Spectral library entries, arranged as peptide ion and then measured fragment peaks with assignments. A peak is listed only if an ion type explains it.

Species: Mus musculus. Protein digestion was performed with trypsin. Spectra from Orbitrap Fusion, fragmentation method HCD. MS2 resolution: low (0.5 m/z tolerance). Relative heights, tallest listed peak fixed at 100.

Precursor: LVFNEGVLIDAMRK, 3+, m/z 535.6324
120.2 29 F immonium
129.1 18 y1-H2O
185.1 100 a2
213.2 29 b2
417.3 16 y3-NH3
505.3 21 y4
620.3 30 y5
623.4 21 y11++
697.0 64 y12++
733.4 32 y6
734.4 17 y6 13C
746.6 18 y13++
846.5 60 y7
847.5 28 y7 13C
1002.6 26 y9
1003.6 13 y9 13C
1131.6 12 y10
Reliability: high